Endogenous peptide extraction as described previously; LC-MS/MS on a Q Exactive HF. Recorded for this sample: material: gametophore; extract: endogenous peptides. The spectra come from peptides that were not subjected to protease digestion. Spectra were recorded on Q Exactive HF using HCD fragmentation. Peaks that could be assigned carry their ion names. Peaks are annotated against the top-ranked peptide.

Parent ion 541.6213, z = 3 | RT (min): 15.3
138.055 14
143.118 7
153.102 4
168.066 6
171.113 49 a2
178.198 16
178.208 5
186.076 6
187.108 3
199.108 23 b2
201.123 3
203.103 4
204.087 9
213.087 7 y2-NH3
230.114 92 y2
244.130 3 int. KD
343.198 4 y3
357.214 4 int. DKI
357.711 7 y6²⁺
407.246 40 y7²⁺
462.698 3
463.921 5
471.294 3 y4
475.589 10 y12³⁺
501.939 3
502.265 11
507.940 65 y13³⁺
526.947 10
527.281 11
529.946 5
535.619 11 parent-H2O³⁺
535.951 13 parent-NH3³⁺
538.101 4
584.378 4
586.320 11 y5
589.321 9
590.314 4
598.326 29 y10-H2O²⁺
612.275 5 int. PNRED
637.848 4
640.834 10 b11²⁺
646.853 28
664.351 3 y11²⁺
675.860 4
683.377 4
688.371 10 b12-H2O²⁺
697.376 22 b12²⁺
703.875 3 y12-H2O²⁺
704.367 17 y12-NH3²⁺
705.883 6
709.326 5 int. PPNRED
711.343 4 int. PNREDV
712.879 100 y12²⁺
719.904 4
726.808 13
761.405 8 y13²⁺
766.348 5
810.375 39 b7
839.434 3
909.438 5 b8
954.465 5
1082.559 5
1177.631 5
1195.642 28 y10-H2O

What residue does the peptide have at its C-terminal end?
Asparagine, symbol N.

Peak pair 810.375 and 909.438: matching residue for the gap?
Subtraction gives 99.063, which matches the residue mass of valine (V) (99.068).

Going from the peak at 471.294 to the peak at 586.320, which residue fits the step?
A gap of 115.026 fits aspartate (D), residue mass 115.027.

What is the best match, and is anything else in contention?
TPPNREDVKDKIPN
Match probability: 0.99